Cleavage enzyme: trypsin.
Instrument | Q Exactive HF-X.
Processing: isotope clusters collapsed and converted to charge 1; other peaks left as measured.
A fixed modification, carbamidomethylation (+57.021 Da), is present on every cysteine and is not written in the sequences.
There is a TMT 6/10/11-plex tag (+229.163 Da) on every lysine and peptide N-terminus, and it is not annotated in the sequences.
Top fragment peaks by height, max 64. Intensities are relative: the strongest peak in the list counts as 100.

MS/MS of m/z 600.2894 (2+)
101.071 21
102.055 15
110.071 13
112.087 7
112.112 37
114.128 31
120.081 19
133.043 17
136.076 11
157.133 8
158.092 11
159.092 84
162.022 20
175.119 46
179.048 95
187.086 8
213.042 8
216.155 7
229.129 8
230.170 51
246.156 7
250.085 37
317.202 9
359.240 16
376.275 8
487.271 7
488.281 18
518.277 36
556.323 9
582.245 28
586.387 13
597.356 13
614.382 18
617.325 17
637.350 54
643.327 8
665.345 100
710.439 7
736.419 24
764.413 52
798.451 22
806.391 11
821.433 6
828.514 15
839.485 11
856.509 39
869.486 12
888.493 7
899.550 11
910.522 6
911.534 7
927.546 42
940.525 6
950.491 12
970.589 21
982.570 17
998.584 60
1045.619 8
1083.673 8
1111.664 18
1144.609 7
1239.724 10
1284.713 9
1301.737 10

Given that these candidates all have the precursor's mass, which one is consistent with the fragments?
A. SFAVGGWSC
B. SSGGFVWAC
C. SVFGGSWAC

B

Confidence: 99%
What each peak is:
mz,ion
665.345,b5
179.048,y1
159.092,imm(W)
637.350,a5
764.413,b6
230.170,whole tag
250.085,y2
518.277,b4
736.419,a6
120.081,imm(F)
133.043,imm(C(cam))
950.491,b7
317.202,b1